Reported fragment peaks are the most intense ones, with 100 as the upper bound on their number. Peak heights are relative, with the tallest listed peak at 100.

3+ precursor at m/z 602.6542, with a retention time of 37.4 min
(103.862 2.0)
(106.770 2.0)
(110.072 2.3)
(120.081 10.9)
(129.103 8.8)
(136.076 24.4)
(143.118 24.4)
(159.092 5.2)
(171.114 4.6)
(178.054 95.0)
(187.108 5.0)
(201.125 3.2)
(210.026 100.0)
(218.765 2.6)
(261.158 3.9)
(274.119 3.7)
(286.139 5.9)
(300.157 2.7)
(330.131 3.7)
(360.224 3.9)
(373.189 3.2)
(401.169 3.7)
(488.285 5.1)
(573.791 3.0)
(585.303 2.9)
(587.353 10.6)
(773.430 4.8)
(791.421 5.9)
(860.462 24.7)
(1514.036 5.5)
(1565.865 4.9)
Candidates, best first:
1) GLDVDALYVSWVQVNK (very strong)
Modified residues: none
Formula: C83H128N20O25
Calculated monoisotopic mass: 1804.9359 Da
Explained intensity: 36%
From protein: Ribosomal protein L22, putative (ACA1_267880, L8H2L6)
Residues: 109-124
Order not shown by the fragments: G1-L2, V4-V9, N15-K16
Identified fragments: y7 860.462; immonium Y 136.076; a2 143.118; y5 587.353; y1-H2O 129.103; b3 286.139; immonium W 159.092; y4 488.285; y6 773.430; b2 171.114; y2 261.158; y3 360.224; int(DVDA) 401.169; int(DVD) 330.131; int(VSW) 373.189; int(DAL) 300.157

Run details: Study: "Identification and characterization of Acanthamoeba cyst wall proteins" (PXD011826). The sample is from Acanthamoeba castellanii str. Neff. The sample: strain: Neff; material: purified mature cyst walls. Digested with trypsin.